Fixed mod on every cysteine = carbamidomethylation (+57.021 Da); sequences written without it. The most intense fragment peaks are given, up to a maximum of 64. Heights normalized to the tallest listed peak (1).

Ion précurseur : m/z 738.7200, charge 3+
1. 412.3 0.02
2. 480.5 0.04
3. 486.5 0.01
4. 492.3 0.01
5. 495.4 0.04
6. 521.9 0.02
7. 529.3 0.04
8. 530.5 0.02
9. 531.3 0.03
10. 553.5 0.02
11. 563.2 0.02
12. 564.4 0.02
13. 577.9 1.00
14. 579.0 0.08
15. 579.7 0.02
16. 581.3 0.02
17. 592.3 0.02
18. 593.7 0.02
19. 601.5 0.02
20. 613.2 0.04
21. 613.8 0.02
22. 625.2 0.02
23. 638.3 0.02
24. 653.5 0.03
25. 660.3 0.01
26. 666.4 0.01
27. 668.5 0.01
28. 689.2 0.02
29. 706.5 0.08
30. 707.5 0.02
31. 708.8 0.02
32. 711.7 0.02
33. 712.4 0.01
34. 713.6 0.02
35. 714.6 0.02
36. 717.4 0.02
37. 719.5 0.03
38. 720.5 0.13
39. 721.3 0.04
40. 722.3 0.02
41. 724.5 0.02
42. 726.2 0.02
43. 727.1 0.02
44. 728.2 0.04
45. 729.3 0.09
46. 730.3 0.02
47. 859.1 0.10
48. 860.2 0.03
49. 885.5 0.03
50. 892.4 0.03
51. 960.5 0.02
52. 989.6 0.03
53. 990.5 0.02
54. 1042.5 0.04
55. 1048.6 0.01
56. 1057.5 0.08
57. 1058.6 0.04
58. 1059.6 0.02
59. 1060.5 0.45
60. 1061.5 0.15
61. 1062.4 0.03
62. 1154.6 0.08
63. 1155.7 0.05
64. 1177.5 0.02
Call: EPVATPPPAEAPPPPQPEPAPK (90%)
Mods: none; Elemental formula: C102H156N24O31; Precursor error: +0.6 ppm; Explained intensity: 61%; Cleavages seen: 6 of 21; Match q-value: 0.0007; Protein: Uncharacterized protein (KP509_09G022000, A0A8T2TYN5); Protein positions: 220-241; Organism: Ceratopteris richardii; Stretches of unproven order: E1-T5, P6-E10, P14-Q16, P17-K22
Ion assignments:
1. 412.3 0.02 "unassigned"
2. 480.5 0.04 "unassigned"
3. 486.5 0.01 "unassigned"
4. 492.3 0.01 "unassigned"
5. 495.4 0.04 "unassigned"
6. 521.9 0.02 "unassigned"
7. 529.3 0.04 "y10++"
8. 530.5 0.02 "unassigned"
9. 531.3 0.03 "unassigned"
10. 553.5 0.02 "unassigned"
11. 563.2 0.02 "unassigned"
12. 564.4 0.02 "unassigned"
13. 577.9 1.00 "y11++"
14. 579.0 0.08 "unassigned"
15. 579.7 0.02 "unassigned"
16. 581.3 0.02 "unassigned"
17. 592.3 0.02 "unassigned"
18. 593.7 0.02 "unassigned"
19. 601.5 0.02 "unassigned"
20. 613.2 0.04 "unassigned"
21. 613.8 0.02 "unassigned"
22. 625.2 0.02 "unassigned"
23. 638.3 0.02 "y6"
24. 653.5 0.03 "unassigned"
25. 660.3 0.01 "unassigned"
26. 666.4 0.01 "unassigned"
27. 668.5 0.01 "unassigned"
28. 689.2 0.02 "unassigned"
29. 706.5 0.08 "unassigned"
30. 707.5 0.02 "unassigned"
31. 708.8 0.02 "unassigned"
32. 711.7 0.02 "unassigned"
33. 712.4 0.01 "unassigned"
34. 713.6 0.02 "unassigned"
35. 714.6 0.02 "unassigned"
36. 717.4 0.02 "unassigned"
37. 719.5 0.03 "unassigned"
38. 720.5 0.13 "unassigned"
39. 721.3 0.04 "unassigned"
40. 722.3 0.02 "unassigned"
41. 724.5 0.02 "unassigned"
42. 726.2 0.02 "unassigned"
43. 727.1 0.02 "unassigned"
44. 728.2 0.04 "unassigned"
45. 729.3 0.09 "unassigned"
46. 730.3 0.02 "unassigned"
47. 859.1 0.10 "y17++"
48. 860.2 0.03 "unassigned"
49. 885.5 0.03 "unassigned"
50. 892.4 0.03 "unassigned"
51. 960.5 0.02 "y9"
52. 989.6 0.03 "b10"
53. 990.5 0.02 "b10 13C"
54. 1042.5 0.04 "b11-H2O"
55. 1048.6 0.01 "unassigned"
56. 1057.5 0.08 "y10"
57. 1058.6 0.04 "y10 13C"
58. 1059.6 0.02 "unassigned"
59. 1060.5 0.45 "b11"
60. 1061.5 0.15 "b11 13C"
61. 1062.4 0.03 "unassigned"
62. 1154.6 0.08 "y11"
63. 1155.7 0.05 "y11 13C"
64. 1177.5 0.02 "unassigned"

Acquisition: Origin (species): Ceratopteris richardii. The proteins were cleaved with trypsin. The instrument in this experiment was Orbitrap Fusion. Fragments were measured at unit resolution, so match them within 0.5 m/z.